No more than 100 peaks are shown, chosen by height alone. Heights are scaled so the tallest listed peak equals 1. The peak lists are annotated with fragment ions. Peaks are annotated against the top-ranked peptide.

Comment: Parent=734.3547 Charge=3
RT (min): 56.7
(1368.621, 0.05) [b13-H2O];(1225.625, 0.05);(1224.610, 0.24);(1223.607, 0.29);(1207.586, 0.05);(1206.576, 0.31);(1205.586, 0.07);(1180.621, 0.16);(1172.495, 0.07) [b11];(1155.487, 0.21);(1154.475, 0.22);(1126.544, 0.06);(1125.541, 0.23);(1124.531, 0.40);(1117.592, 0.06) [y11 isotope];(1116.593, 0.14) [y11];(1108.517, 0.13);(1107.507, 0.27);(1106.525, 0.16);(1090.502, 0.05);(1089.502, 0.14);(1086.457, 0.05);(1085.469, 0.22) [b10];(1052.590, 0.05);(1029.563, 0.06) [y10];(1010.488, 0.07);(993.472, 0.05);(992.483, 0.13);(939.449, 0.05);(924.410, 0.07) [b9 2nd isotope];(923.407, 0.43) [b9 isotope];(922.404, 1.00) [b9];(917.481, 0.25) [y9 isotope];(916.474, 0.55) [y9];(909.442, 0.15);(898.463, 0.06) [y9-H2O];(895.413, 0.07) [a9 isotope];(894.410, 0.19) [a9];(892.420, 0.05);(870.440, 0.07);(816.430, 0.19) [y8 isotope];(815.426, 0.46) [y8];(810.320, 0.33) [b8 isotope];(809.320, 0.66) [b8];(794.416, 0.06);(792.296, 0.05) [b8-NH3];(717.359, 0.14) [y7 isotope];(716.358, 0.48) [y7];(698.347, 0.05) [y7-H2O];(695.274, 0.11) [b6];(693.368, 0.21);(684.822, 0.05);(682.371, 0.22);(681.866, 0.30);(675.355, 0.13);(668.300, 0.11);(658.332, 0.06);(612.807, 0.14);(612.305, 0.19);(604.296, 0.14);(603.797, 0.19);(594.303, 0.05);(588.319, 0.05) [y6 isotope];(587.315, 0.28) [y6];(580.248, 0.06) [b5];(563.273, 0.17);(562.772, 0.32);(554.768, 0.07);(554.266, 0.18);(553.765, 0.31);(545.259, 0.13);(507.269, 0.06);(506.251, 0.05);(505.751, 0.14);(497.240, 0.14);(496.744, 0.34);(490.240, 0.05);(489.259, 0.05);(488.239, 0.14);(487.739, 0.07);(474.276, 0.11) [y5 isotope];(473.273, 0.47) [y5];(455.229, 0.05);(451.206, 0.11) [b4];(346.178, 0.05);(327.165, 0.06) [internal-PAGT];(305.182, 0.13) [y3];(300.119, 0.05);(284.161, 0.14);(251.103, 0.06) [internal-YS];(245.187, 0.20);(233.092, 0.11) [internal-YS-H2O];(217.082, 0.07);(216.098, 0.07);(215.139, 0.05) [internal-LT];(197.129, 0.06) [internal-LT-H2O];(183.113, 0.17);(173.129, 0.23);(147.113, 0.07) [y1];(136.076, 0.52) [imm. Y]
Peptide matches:
* (+57.02)-NAAHEDGGIYSLTVENPAGTK 45%
* something unlisted 55%

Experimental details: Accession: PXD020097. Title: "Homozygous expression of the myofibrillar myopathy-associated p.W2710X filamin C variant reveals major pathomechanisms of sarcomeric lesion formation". Derived from Mus musculus. Sample details: material: soleus muscle fiber sarcoplasm, laser-microdissected; extract: tryptic digest. The peptides result from digestion with trypsin. Instrument for these spectra: Q Exactive.